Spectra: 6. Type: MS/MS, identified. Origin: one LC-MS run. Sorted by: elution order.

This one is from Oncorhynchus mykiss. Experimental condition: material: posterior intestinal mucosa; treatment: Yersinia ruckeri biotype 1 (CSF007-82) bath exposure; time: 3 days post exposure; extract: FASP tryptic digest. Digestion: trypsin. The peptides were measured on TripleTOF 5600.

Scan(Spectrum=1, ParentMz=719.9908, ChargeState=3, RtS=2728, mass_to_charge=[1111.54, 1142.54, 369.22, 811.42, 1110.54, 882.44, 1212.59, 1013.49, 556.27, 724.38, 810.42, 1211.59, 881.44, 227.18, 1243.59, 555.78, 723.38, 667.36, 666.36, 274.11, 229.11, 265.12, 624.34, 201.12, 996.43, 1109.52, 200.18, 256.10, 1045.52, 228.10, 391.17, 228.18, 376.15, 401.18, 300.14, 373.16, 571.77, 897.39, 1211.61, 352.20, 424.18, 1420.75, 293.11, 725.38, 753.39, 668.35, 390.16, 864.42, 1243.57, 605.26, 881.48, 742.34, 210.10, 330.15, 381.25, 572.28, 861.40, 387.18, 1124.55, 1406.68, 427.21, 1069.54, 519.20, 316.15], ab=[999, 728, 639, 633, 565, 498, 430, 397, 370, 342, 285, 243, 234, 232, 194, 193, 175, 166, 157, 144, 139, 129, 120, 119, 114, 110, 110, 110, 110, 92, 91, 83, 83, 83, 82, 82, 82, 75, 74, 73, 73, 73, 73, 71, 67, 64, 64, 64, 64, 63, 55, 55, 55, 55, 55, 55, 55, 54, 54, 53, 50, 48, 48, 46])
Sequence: DGTYSVEYTPYEEGPHSVK
ID confidence: probable, 90%
Molecular formula: C96H136N22O35
Calculated monoisotopic mass: 2156.9538 Da
Error: -1.5 ppm
Explained intensity: 19%
Observed mass: 2156.951 Da
Labelled peaks: b3+ 274.11 | y10++ 571.77 | b6-H2O+ 605.26 | y6+ 624.34 | y7+ 753.39 | y15++ 861.40 | y8-H2O+ 864.42 | y8+ 882.44 | y10-H2O+ 1124.55 | y10+ 1142.54 | y11+ 1243.59 | y12+ 1406.68
Apparently also in the isolation window: LITPMASGPAEPPR (2+, m/z 718.88): y3+ 369.22 | y6+ 666.36 | y7+ 723.38 | y9+ 881.44

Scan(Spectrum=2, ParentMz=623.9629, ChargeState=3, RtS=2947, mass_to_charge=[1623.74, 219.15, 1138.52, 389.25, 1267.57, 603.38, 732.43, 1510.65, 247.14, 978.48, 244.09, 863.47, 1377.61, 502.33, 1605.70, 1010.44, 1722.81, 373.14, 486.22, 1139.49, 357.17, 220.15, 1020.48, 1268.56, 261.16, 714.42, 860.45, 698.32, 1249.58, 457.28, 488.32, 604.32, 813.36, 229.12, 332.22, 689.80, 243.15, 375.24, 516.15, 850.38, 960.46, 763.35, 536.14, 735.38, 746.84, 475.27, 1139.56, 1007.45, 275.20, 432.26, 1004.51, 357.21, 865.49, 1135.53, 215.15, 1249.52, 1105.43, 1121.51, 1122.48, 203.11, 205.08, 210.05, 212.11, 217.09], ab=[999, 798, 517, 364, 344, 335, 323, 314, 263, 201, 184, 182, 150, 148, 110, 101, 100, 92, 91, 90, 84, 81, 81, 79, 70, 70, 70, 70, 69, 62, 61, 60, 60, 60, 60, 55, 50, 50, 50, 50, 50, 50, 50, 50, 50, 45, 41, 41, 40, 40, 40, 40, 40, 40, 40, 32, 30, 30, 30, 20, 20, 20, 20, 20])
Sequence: FVIDQEC[+57.0215]DMETIGGKK
ID confidence: secure, 99%
Molecular formula: C79H128N20O28S2
Calculated monoisotopic mass: 1868.8648 Da
Error: +1.1 ppm
Explained intensity: 72%
Observed mass: 1868.867 Da
Labelled peaks: a2+ 219.15 | DQ internal 244.09 | b2+ 247.14 | y2+ 275.20 | y4+ 389.25 | y5+ 502.33 | y6+ 603.38 | y12-NH3++ 689.80 | y12++ 698.32 | y7-H2O+ 714.42 | y7+ 732.43 | y13-H2O++ 746.84 | y8+ 863.47 | y9+ 978.48 | y10-NH3+ 1121.51 | y10+ 1138.52 | y11+ 1267.57 | y12-H2O+ 1377.61 | y13+ 1510.65 | y14-H2O+ 1605.70 | y14+ 1623.74 | y15+ 1722.81

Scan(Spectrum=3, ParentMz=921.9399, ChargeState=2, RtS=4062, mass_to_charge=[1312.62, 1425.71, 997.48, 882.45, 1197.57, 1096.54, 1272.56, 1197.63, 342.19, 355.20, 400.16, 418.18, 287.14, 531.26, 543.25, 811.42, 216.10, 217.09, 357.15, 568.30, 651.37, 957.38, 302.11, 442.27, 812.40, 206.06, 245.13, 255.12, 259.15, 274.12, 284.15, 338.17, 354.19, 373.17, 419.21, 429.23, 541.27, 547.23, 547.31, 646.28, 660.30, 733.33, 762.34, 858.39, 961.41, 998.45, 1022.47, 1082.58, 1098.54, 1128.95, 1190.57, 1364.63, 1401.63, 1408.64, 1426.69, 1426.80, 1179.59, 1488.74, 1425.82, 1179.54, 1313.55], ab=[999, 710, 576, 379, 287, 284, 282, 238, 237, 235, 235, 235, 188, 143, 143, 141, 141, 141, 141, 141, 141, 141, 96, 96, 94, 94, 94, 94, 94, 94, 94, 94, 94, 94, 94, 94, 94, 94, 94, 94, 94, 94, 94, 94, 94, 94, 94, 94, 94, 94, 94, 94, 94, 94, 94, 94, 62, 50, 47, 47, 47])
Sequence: ASGAMLDTVDAC[+57.0215]SLLYR
ID confidence: secure, 99%
Molecular formula: C77H127N21O27S2
Calculated monoisotopic mass: 1841.8652 Da
Error: +0.0 ppm
Explained intensity: 52%
Observed mass: 1841.865 Da
Labelled peaks: b3+ 216.10 | ML internal 245.13 | b4+ 287.14 | b5-H2O+ 400.16 | b5+ 418.18 | LDTV internal 429.23 | b6+ 531.26 | y4-NH3+ 547.31 | b7+ 646.28 | y5+ 651.37 | y6+ 811.42 | y7+ 882.45 | b10+ 961.41 | y8+ 997.48 | y9+ 1096.54 | y10-H2O+ 1179.59 | y10+ 1197.57 | y11+ 1312.62 | y12+ 1425.71

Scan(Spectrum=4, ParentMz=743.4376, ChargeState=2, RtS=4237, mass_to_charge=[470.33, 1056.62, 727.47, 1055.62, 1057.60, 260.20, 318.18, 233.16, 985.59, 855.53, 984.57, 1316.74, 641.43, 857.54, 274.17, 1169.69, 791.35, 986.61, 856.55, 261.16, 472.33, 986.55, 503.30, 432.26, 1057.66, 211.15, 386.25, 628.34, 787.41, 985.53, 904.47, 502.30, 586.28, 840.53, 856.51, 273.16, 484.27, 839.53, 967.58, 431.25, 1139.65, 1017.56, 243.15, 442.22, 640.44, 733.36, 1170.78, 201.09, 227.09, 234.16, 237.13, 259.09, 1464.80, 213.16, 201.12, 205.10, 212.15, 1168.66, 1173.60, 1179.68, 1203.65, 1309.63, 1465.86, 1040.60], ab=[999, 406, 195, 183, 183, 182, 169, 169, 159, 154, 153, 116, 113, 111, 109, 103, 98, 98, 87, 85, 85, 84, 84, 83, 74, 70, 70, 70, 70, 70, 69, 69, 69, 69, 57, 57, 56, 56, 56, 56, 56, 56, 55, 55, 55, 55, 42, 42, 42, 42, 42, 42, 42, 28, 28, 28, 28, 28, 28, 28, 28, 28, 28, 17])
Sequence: AVFLAEQSGIPILK
ID confidence: secure, 99%
Molecular formula: C70H116N16O19
Calculated monoisotopic mass: 1484.8603 Da
Error: +0.3 ppm
Explained intensity: 36%
Observed mass: 1484.861 Da
Labelled peaks: y2+ 260.20 | b3+ 318.18 | y4+ 470.33 | y9-NH3++ 484.27 | b5+ 502.30 | y6+ 640.44 | y7+ 727.47 | y8+ 855.53 | y9+ 984.57 | y10+ 1055.62

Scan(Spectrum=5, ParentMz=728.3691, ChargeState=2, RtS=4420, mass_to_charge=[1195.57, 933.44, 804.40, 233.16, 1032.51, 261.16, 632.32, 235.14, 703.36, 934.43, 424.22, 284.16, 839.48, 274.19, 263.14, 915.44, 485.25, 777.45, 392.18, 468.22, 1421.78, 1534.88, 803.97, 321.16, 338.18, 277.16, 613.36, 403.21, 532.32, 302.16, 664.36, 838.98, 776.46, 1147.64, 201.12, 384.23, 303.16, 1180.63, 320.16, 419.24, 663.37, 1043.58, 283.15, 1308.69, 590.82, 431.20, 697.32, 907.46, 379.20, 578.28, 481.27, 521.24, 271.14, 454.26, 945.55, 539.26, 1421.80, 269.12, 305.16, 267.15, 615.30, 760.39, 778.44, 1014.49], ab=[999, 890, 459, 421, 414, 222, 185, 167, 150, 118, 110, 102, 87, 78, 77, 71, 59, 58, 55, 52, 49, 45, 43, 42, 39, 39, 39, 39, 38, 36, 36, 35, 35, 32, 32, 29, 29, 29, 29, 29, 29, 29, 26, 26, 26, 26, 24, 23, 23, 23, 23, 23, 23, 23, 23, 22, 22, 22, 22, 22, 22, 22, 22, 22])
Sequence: FIYVETAFFYR
ID confidence: secure, 99%
Molecular formula: C74H98N14O17
Calculated monoisotopic mass: 1454.7234 Da
Error: +0.1 ppm
Explained intensity: 74%
Observed mass: 1454.724 Da
Labelled peaks: a2+ 233.16 | YV-CO internal 235.14 | b2+ 261.16 | YV internal 263.14 | IY internal 277.16 | TAF internal 320.16 | y2-NH3+ 321.16 | y2+ 338.18 | b3+ 424.22 | y3-NH3+ 468.22 | y3+ 485.25 | y4-NH3+ 615.30 | y4+ 632.32 | y5+ 703.36 | y6+ 804.40 | y7-H2O+ 915.44 | y7+ 933.44 | y8-H2O+ 1014.49 | y8+ 1032.51 | y9+ 1195.57

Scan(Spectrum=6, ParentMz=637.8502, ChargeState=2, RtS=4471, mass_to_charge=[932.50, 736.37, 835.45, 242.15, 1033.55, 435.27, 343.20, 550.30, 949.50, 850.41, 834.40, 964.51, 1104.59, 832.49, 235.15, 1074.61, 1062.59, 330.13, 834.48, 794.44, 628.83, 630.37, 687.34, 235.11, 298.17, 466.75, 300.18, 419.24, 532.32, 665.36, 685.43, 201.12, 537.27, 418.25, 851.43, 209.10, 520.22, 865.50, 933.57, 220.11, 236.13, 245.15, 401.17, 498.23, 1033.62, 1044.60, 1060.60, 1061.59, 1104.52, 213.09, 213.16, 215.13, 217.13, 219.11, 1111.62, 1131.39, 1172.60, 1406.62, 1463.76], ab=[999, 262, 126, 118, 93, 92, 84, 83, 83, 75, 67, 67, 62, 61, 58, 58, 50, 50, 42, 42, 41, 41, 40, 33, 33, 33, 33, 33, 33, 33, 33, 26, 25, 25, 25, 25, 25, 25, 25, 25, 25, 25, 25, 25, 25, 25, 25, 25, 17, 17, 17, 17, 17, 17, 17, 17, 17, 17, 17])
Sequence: GLATPVWDIFR
ID confidence: secure, 99%
Molecular formula: C61H91N15O15
Calculated monoisotopic mass: 1273.6819 Da
Error: +3.1 ppm
Explained intensity: 58%
Observed mass: 1273.686 Da
Labelled peaks: b3+ 242.15 | TPV internal 298.17 | b4+ 343.20 | y3-NH3+ 418.25 | y3+ 435.27 | y7++ 466.75 | y4+ 550.30 | precursor-H2O++ 628.83 | y5+ 736.37 | y6+ 835.45 | y7+ 932.50 | y8+ 1033.55 | y9+ 1104.59